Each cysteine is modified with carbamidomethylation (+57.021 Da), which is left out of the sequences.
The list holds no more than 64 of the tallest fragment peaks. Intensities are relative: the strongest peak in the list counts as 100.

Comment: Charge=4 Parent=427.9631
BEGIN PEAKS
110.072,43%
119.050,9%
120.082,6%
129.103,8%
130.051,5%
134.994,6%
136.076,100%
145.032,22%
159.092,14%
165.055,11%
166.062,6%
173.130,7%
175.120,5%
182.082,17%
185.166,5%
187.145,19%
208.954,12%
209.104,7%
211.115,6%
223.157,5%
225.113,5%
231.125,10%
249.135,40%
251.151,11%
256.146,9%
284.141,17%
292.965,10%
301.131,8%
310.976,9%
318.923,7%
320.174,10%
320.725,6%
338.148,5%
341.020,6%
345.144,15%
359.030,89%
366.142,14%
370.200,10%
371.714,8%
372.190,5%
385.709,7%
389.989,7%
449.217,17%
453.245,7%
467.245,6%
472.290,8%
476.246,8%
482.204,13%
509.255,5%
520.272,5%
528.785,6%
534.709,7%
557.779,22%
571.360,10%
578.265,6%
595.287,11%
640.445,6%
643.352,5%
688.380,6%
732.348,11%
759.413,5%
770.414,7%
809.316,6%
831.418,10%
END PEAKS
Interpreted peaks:
110.072,imm H
136.076,imm Y
159.092,imm W
182.082,y1
209.104,internal HA
223.157,internal HL-CO
225.113,b4-NH3 2+
249.135,b2-NH3
251.151,internal HL
256.146,internal PW-CO
284.141,internal PW
301.131,internal HY
320.174,b3-NH3
338.148,internal HAE
345.144,y2
372.190,b9 3+
449.217,b4-NH3
482.204,y3
509.255,y7 2+
520.272,internal PWVH
557.779,b9 2+
578.265,b5-NH3
595.287,b5
732.348,y5
770.414,internal PWVHLH
831.418,y6
What it could be:
#1 KHAEEPWVHLHYY - confident, 99%
Mass error: +4.4 ppm; Backbone bonds with an ion: 8 of 12; From protein: DNA-directed RNA polymerase III subunit RPC5 (POLR3E, Q9NVU0); Residues the ladder does not order: K1-E5

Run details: Sample species: Homo sapiens. Fragmented using HCD.